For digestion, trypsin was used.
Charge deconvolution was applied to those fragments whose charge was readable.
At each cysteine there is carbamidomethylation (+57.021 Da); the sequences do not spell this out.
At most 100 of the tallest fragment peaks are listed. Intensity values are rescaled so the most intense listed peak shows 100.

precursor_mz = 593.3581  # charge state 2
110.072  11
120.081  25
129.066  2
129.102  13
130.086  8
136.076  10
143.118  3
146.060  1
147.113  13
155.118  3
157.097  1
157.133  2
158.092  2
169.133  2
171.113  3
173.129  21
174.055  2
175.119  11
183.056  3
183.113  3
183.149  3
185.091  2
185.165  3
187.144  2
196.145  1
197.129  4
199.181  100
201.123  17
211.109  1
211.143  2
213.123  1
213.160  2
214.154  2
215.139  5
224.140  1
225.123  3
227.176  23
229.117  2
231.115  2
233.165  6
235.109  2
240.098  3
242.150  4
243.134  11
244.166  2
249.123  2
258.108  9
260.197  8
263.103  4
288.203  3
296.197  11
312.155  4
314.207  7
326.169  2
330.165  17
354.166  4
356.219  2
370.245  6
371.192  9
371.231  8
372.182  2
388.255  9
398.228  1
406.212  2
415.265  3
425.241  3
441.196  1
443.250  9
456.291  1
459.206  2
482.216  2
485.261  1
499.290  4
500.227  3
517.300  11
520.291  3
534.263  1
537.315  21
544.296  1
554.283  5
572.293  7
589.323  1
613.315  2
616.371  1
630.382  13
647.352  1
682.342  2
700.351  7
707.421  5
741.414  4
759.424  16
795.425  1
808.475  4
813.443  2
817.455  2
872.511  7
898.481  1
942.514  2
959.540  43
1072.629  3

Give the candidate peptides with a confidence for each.
LISLELEQIK
P(correct): 0.99
Other candidates: none

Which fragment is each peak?
* 129.10 = y1-H2O
* 130.09 = y1-NH3
* 147.11 = y1
* 173.13 = internal-IS-CO
* 183.11 = internal-IS-H2O
* 199.18 = a2
* 201.12 = internal-IS
* 214.15 = internal-QI-CO
* 215.14 = internal-LE-CO
* 225.12 = internal-LE-H2O
* 227.18 = b2
* 240.10 = internal-EQ-H2O
* 242.15 = internal-QI
* 243.13 = internal-LE
* 258.11 = internal-EQ
* 260.20 = y2
* 296.20 = b3-H2O
* 312.16 = internal-SLE-H2O
* 314.21 = b3
* 330.17 = internal-SLE
* 356.22 = internal-LEL
* 370.25 = y3-H2O
* 371.19 = internal-LEQ
* 371.23 = y3-NH3
* 388.26 = y3
* 443.25 = internal-ISLE
* 485.26 = internal-LELE
* 499.29 = y4-H2O
* 517.30 = y4
* 630.38 = y5
* 741.41 = y6-H2O
* 759.42 = y6
* 872.51 = y7
* 942.51 = y8-NH3
* 959.54 = y8
* 1072.63 = y9

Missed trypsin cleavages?
No missed sites.